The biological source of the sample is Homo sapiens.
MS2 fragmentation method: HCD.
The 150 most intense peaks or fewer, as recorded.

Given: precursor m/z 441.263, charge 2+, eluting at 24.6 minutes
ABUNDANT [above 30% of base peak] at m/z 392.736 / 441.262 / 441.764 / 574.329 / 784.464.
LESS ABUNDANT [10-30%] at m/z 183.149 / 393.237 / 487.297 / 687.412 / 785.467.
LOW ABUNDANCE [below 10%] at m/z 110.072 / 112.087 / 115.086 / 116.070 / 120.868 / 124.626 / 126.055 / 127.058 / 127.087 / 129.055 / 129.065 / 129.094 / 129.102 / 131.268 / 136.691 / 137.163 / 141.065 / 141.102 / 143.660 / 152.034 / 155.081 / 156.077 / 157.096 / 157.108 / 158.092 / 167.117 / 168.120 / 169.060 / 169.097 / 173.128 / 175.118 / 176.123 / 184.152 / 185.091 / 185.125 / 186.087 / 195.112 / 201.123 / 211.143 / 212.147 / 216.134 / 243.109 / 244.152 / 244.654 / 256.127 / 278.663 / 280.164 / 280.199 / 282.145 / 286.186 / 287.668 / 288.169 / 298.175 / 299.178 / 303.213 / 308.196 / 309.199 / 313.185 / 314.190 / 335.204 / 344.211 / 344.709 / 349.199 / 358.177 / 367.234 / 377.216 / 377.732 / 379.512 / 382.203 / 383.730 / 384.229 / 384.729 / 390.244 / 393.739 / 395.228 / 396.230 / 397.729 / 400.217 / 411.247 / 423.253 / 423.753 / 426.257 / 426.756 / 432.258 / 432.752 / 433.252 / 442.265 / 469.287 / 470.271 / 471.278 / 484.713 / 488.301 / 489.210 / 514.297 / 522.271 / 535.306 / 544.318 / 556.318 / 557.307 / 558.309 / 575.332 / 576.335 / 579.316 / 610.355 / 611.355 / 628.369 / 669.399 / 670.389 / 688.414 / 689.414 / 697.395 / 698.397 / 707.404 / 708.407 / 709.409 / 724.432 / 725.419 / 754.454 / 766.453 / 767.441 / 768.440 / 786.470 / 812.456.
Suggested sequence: PPISPSKR [0.99]
Mods: none
Monoisotopic mass: 880.5131 Da
Species: Homo sapiens
Order taken from the database: none
Assignments:
ion	m/z
y1	175.118
y2	303.213
y3	390.244
y4	487.297
y4²⁺	244.152
y5	574.329
y5²⁺	287.668
y6	687.412
y6²⁺	344.211
y7	784.464
y7²⁺	392.736
b2	195.112
b3	308.196
b4	395.228
b6	579.316
b7	707.404
y1-H2O	157.108
y1-NH3	158.092
y2-NH3	286.186
y4-H2O	469.287
y4-NH3	470.271
y5-H2O	556.318
y5-NH3	557.307
y5-H2O²⁺	278.663
y6-H2O	669.399
y6-NH3	670.389
y6-H2O²⁺	335.204
y7-H2O	766.453
y7-NH3	767.441
y7-H2O²⁺	383.730
b4-H2O	377.216
a2	167.117
a3	280.199
a4	367.234
parent-H2O²⁺	432.258
parent-NH3²⁺	432.752
parent²⁺	441.262
internal SP-CO	157.096
internal IS-CO	173.128
internal PI-CO	183.149
internal SP	185.091
internal IS	201.123
internal PI	211.143
internal SK	216.134
internal PIS-H2O	280.164
internal PIS	298.175
internal PSK	313.185
internal SPSK	400.217
internal PISPSK	610.355
Imm-R-NH3	112.087
a2 isotope	168.120
y1 isotope	176.123
internal PI-CO isotope	184.152
internal PI isotope	212.147
y4²⁺ isotope	244.654
y5²⁺ isotope	288.169
internal PIS isotope	299.178
b3 isotope	309.199
internal PSK isotope	314.190
y7-H2O²⁺ isotope	384.229
y7-H2O²⁺ 2nd isotope	384.729
y7²⁺ isotope	393.237
y7²⁺ 2nd isotope	393.739
b4 isotope	396.230
parent-NH3²⁺ isotope	433.252
parent²⁺ isotope	441.764
parent²⁺ 2nd isotope	442.265
y4-NH3 isotope	471.278
y4 isotope	488.301
y5-NH3 isotope	558.309
y5 isotope	575.332
y5 2nd isotope	576.335
internal PISPSK isotope	611.355
y6 isotope	688.414
y6 2nd isotope	689.414
b7 isotope	708.407
b7 2nd isotope	709.409
y7-NH3 isotope	768.440
y7 isotope	785.467
y7 2nd isotope	786.470